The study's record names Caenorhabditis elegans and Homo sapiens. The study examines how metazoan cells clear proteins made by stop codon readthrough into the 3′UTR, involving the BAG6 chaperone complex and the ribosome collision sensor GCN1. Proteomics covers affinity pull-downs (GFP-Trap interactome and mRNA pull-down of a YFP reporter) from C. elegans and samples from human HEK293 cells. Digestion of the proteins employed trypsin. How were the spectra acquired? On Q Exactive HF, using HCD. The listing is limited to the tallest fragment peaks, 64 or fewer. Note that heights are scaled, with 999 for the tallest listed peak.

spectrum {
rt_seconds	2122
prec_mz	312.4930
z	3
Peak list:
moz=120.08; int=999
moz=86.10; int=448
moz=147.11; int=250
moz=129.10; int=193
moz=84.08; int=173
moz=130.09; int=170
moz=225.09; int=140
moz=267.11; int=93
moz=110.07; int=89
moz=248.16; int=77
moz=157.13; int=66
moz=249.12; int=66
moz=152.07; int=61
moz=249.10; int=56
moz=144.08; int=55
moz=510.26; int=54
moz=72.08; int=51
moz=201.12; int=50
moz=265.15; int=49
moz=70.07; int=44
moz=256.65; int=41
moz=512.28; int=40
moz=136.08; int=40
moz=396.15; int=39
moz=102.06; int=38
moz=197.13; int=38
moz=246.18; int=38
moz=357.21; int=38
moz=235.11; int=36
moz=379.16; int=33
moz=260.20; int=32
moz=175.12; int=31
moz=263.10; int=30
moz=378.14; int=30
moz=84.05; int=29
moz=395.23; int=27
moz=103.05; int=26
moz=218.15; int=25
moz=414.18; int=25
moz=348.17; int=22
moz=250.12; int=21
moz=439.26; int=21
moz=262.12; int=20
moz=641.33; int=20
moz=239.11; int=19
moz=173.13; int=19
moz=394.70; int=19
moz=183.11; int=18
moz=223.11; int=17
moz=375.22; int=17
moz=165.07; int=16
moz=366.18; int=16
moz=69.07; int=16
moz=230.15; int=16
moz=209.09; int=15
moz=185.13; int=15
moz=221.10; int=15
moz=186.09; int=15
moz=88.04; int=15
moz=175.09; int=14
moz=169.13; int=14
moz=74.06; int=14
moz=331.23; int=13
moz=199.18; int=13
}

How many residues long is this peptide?
7 residues.

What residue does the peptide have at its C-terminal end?
K, that is, lysine.

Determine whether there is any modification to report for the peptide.
No modification to report.

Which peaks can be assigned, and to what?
{"y1": 147.11, "y1^2": 74.06, "y2": 246.18, "y3": 375.22, "y4": 512.28, "y4^2": 256.65, "y5": 641.33, "y6^2": 394.70, "y1-18": 129.10, "y1-17": 130.09, "y3-18": 357.21, "int EH-18": 249.10, "int EH": 267.11, "int HEV-18": 348.17, "int HEV": 366.18, "int EHE-18": 378.14, "int EHE": 396.15, "int FEH": 414.18, "immonium V": 72.08, "immonium E-18": 84.05, "immonium K-17": 84.08, "immonium E": 102.06, "immonium H": 110.07, "immonium F": 120.08}

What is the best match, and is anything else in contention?
FFEHEVK, near certain, 99%

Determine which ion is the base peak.
m/z 120.08 represents immonium F, namely the immonium ion of phenylalanine.

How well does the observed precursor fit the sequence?
The theoretical m/z is 312.4922, which gives an error of +2.5 ppm.

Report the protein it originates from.
V-type proton ATPase subunit d 1 (ATP6V0D1, P61421, Homo sapiens), residues 294 to 300 (other genes whose proteins hold it: 1).

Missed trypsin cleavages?
No.